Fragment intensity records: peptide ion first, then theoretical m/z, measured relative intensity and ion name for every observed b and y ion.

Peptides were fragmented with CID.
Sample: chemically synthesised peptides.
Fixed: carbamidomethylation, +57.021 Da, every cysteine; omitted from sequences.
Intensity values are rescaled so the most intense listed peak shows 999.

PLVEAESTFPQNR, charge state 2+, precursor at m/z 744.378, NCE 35
211.144	10	b2+
289.162	30	y2+
310.213	60	b3+
417.220	30	y3+
439.255	100	b4+
489.736	10	y8++
510.292	90	b5+
514.273	999	y4+
639.335	210	b6+
661.342	380	y5+
695.852	40	y12++
726.367	659	b7+
762.389	190	y6+
827.415	100	b8+
849.421	350	y7+
974.483	210	b9+
978.464	240	y8+
1049.501	210	y9+
1178.544	180	y10+
1199.594	30	b11+
1277.612	140	y11+
1313.637	20	b12+

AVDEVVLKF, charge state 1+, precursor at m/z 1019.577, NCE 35
286.140	10	b3+
294.181	30	y2+
407.265	120	y3+
415.182	210	b4+
506.334	150	y4+
514.251	839	b5+
605.402	70	y5+
613.319	999	b6+
726.403	859	b7+
734.445	280	y6+
849.472	80	y7+
854.498	859	b8+
948.540	20	y8+

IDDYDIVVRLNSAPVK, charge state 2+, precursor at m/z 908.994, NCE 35
343.234	200	y3+
344.145	40	b3+
414.271	40	y4+
501.303	50	y5+
507.209	20	b4+
541.838	30	y10++
545.282	10	b9++
598.380	260	y11++
615.346	60	y6+
622.235	130	b5+
655.893	50	y12++
658.846	20	b11++
728.430	100	y7+
735.320	40	b6+
737.425	569	y13++
786.407	80	b14++
794.938	999	y14++
834.388	70	b7+
835.941	50	b15++
852.452	90	y15++
884.531	180	y8+
933.456	10	b8+
983.600	220	y9+
1082.668	210	y10+
1089.557	110	b9+
1195.752	150	y11+
1202.642	80	b10+
1310.779	60	y12+
1316.684	110	b11+
1403.717	70	b12+
1474.754	639	b13+
1571.806	20	b14+
1588.869	10	y14+
1670.875	120	b15+

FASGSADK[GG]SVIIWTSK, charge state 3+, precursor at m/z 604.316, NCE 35
219.113	120	b2+
234.145	30	y2+
306.145	30	b3+
317.682	30	y5++
335.193	60	y3+
363.166	10	b4+
374.224	100	y6++
423.758	40	y7++
439.704	20	b8++
450.198	40	b5+
467.274	20	y8++
483.220	40	b9++
521.272	390	y4+
532.754	240	b10++
588.343	60	y9++
589.296	200	b11++
634.356	500	y5+
636.262	170	b7+
645.856	130	y10++
681.375	40	y11++
724.891	60	y12++
738.878	30	b13++
747.440	999	y6+
753.402	130	y13++
789.402	30	b14++
796.918	819	y14++
832.436	110	y15++
846.508	90	y7+
878.400	40	b8+
933.540	50	y8+
965.432	30	b9+
1064.501	80	b10+
1177.585	20	b11+

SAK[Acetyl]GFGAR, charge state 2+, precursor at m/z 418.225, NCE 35
159.076	60	b2+
175.119	50	y1+
246.156	30	y2+
303.178	170	y3+
329.182	420	b3+
339.190	999	y6++
374.709	80	y7++
386.203	120	b4+
450.246	110	y4+
507.267	919	y5+
533.272	70	b5+
590.293	10	b6+
661.330	20	b7+
677.373	220	y6+

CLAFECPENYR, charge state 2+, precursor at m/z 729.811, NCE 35
274.122	40	b2+
338.182	80	y2+
345.159	180	b3+
452.225	20	y3+
484.201	999	y7++
492.228	40	b4+
581.268	40	y4+
593.253	20	y9++
621.270	60	b5+
678.321	200	y5+
781.301	60	b6+
838.351	200	y6+
967.394	180	y7+
1114.462	160	y8+
1185.499	140	y9+

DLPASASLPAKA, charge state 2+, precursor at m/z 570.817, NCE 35
229.118	20	b2+
386.240	150	y4+
397.208	10	b4+
456.761	999	y10++
484.240	20	b5+
499.324	40	y5+
513.303	20	y11++
526.293	80	b11++
555.277	30	b6+
586.356	30	y6+
642.309	30	b7+
657.393	30	y7+
744.425	30	y8+
755.393	100	b8+
815.462	20	y9+
912.515	100	y10+
923.483	20	b10+

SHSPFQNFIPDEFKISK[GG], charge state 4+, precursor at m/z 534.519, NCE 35
225.098	20	b2+
261.156	10	y1+
278.629	60	b5++
312.130	20	b3+
342.659	320	b6++
359.857	20	y8+++
368.721	90	y5++
397.552	10	y9+++
399.680	110	b7++
409.183	50	b4+
433.243	20	y6++
446.575	20	y10+++
461.272	10	y3+
473.214	340	b8++
484.589	100	y11+++
527.275	60	y12+++
539.282	100	y8++
556.251	190	b5+
578.283	10	b10++
589.367	30	y4+
595.824	440	y9++
596.630	410	b15+++
625.641	10	b16+++
635.796	20	b11++
637.660	20	y15+++
669.359	360	y10++
683.346	10	y16+++
684.310	50	b6+
700.318	10	b12++
726.380	999	y11++
736.435	40	y5+
773.852	40	b13++
790.409	60	y12++
798.353	30	b7+
865.478	30	y6+
945.421	20	b8+
980.505	30	y7+
1077.557	80	y8+

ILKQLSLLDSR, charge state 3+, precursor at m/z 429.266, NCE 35
131.579	20	y2++
175.119	10	y1+
227.175	240	b2+
242.168	40	b4++
245.635	240	y4++
262.151	460	y2+
298.710	30	b5++
302.177	170	y5++
342.226	210	b6++
345.693	60	y6++
355.270	40	b3+
377.178	789	y3+
398.768	330	b7++
402.235	10	y7++
455.310	150	b8++
466.264	20	y8++
483.329	60	b4+
490.262	969	y4+
512.824	330	b9++
530.311	999	y9++
556.340	20	b10++
586.854	639	y10++
596.413	90	b5+
603.346	390	y5+
683.445	240	b6+
690.378	60	y6+
796.529	200	b7+
931.521	10	y8+

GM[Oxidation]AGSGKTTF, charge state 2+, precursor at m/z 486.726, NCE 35
166.086	380	y1+
205.064	470	b2+
267.134	310	y2+
276.101	320	b3+
277.153	30	y5++
320.669	60	y6++
333.123	110	b4+
349.179	10	y7++
368.182	90	y3+
384.698	10	y8++
404.187	330	b9++
420.155	210	b5+
458.216	100	y9++
496.277	50	y4+
553.298	450	y5+
605.271	110	b7+
640.330	260	y6+
697.352	719	y7+
706.319	360	b8+
768.389	999	y8+
807.367	839	b9+

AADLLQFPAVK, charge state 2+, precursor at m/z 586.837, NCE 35
246.181	20	y2+
258.108	180	b3+
317.218	30	y3+
371.193	210	b4+
401.745	20	y7++
414.271	689	y4+
458.287	20	y8++
484.277	599	b5+
515.800	130	y9++
551.319	10	y10++
561.340	699	y5+
612.335	310	b6+
689.398	999	y6+
759.404	460	b7+
802.482	549	y7+
856.456	30	b8+
915.566	70	y8+
927.493	30	b9+
1026.562	470	b10+
1030.593	90	y9+

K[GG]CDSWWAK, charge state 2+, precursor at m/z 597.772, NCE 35
218.150	260	y2+
303.121	50	b4++
339.174	270	y5++
396.161	10	b5++
403.176	270	b2+
404.229	440	y3+
476.703	80	y7++
489.200	100	b6++
518.203	300	b3+
524.719	80	b7++
590.309	140	y4+
605.235	50	b4+
677.341	430	y5+
791.314	330	b5+
792.367	999	y6+
952.398	320	y7+
977.393	430	b6+
1048.431	460	b7+

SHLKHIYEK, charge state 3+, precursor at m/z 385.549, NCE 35
147.113	100	y1+
225.098	500	b2+
233.642	20	b4++
276.155	30	y2+
276.655	150	y4++
302.172	80	b5++
338.182	250	b3+
345.184	779	y5++
358.714	300	b6++
409.232	130	y6++
439.219	350	y3+
440.245	210	b7++
466.277	999	b4+
504.767	500	b8++
534.303	100	y8++
552.303	290	y4+
603.336	30	b5+
689.362	160	y5+
716.420	30	b6+

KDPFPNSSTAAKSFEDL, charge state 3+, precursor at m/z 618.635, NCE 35
247.129	69	y2+
376.171	28	y3+
437.209	14	b8++
440.724	28	y8++
488.250	83	b4+
491.248	42	y9++
523.240	180	y4+
534.764	28	y10++
558.770	111	b11++
585.303	14	b5+
610.272	125	y5+
666.333	111	b13++
683.828	28	y13++
738.367	83	y6+
739.867	166	b14++
757.362	28	y14++
786.378	14	b7+
804.389	638	b15++
805.888	153	y15++
809.404	166	y7+
861.902	999	b16++
863.402	194	y16++
873.410	28	b8+
880.441	83	y8+
974.458	14	b9+
981.489	42	y9+
1116.532	28	b11+